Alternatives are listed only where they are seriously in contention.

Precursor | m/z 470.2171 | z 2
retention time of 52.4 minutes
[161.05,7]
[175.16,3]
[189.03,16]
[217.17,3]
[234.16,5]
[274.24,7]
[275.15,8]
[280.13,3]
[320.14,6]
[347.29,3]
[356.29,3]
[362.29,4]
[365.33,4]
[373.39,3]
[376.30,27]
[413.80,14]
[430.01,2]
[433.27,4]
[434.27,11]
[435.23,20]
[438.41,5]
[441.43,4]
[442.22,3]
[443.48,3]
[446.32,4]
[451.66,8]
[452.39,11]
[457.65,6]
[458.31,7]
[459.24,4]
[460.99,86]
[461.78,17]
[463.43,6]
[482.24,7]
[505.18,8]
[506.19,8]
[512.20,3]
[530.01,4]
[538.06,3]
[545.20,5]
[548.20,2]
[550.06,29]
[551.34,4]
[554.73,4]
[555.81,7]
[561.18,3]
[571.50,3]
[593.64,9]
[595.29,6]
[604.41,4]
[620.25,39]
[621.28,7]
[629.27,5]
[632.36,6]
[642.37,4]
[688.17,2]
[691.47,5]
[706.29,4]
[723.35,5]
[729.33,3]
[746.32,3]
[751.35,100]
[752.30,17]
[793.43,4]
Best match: GMMDASLSK, 0.99
PTMs: none | Elemental formula: C37H66N10O14S2 | Intensity explained: 57% | Observed mass: 938.420 Da
Fragment assignments:
| m/z | ion |
|---|---|
| 161.05 | a2 |
| 189.03 | b2 |
| 234.16 | y2 |
| 320.14 | b3 |
| 347.29 | y3 |
| 376.30 | y7++ |
| 434.27 | y4 |
| 435.23 | b4 |
| 460.99 | parent-H2O++ |
| 505.18 | y5 |
| 620.25 | y6 |
| 621.28 | y6 M+1 |
| 706.29 | b7 |
| 751.35 | y7 |
| 752.30 | y7 M+1 |
| 793.43 | b8 |

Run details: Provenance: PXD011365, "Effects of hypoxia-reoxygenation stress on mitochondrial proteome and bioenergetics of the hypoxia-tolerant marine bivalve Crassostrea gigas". The sample originates from Magallana gigas. Conditions of this sample: material: gill mitochondria; extract: phosphoprotein-enriched mitochondrial proteins. The peptides result from digestion with trypsin. Fragment ions were generated by CID. The fragment scans are low resolution (about ±0.5 m/z).